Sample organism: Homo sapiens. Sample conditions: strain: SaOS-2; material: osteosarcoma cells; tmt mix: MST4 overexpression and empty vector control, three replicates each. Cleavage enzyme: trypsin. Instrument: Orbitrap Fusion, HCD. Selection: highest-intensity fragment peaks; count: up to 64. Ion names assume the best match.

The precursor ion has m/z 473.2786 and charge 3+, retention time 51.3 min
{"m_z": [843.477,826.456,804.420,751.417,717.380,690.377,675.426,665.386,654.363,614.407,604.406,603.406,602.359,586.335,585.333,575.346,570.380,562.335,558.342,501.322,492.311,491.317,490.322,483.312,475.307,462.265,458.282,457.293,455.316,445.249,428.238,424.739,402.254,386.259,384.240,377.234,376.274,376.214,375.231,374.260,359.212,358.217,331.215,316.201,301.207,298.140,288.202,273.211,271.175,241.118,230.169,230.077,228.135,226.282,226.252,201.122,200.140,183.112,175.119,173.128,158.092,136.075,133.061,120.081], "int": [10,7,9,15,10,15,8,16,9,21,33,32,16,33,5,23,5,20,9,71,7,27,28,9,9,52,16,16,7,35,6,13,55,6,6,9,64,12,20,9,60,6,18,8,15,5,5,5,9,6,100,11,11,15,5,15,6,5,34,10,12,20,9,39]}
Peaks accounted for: 175.119 = y1 +R, 288.202 = y2 +L, 375.231 = y3 +S, 462.265 = y4 +S, 575.346 = y5 +L, 690.377 = y6 +D, 804.420 = y7 +N, 301.207 = b1 +(tmt)-A, 402.254 = b2 +T, 501.322 = b3 +V, 614.407 = b4 +L, 843.477 = b6 +ND, 158.092 = y1-NH3, 271.175 = y2-NH3, 384.240 = b2-H2O, 483.312 = b3-H2O, 826.456 = b6-NH3, 273.211 = a1, 374.260 = a2, 230.169 = intact tag
Putative peptide: (tmt)-ATVLNDLSSLR (confidence 0.99)
Modifications: a TMT 6/10/11-plex tag on the N-terminus | Chemical formula: C58[13C]4H109N16[15N]O20 | Calculated mass: 1416.8139 Da | Bonds covered: 10 of 10 | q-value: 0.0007 | Precursor neutral mass: 1416.814 Da | Order not shown by the fragments: none